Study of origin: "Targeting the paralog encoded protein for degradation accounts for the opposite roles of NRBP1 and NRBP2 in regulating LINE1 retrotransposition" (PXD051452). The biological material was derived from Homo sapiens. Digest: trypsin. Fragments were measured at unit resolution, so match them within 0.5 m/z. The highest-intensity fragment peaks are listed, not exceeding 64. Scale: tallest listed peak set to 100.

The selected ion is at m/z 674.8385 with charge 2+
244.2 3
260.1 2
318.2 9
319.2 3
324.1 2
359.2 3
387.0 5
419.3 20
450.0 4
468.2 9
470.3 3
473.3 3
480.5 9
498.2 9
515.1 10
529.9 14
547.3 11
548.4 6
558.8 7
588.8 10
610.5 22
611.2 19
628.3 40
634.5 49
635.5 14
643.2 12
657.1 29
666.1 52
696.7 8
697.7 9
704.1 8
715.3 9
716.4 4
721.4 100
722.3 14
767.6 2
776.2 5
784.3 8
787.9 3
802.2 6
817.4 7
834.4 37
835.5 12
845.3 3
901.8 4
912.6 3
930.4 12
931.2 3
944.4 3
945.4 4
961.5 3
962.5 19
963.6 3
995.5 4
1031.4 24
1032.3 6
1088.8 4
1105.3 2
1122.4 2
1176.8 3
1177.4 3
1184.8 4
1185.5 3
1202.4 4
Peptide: ATAE(me)QISSQTGNK (0.90)
Theoretical neutral mass: 1347.6630 Da
Error: -0.4 ppm
Explained intensity: 73%
Bonds covered: 9 of 12
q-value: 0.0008
Taxon: Homo sapiens
Measured neutral mass: 1347.662 Da
Residues the ladder does not order: A1-T2, A3-E4, G11-N12
Ions assigned: 318.2 [y(3)+]; 419.3 [y(4)+]; 547.3 [y(5)+]; 634.5 [y(6)+]; 721.4 [y(7)+]; 834.4 [y(8)+]; 962.5 [y(9)+]; 588.8 [y(11)++]; 387.0 [b(4)+]; 515.1 [b(5)+]; 628.3 [b(6)+]; 715.3 [b(7)+]; 802.2 [b(8)+]; 930.4 [b(9)+]; 1031.4 [b(10)+]; 1202.4 [b(12)+]; 817.4 [y(8)-NH3+]; 944.4 [y(9)-H2O+]; 945.4 [y(9)-NH3+]; 498.2 [b(5)-NH3+]; 610.5 [b(6)-H2O+]; 784.3 [b(8)-H2O+]; 1185.5 [b(12)-NH3+]; 359.2 [a(4)+]; 666.1 [prec-H2O++]; 635.5 [y(6)+ M+1]; 716.4 [b(7)+ M+1]; 722.3 [y(7)+ M+1]; 835.5 [y(8)+ M+1]; 931.2 [b(9)+ M+1]; 963.6 [y(9)+ M+1]; 1032.3 [b(10)+ M+1]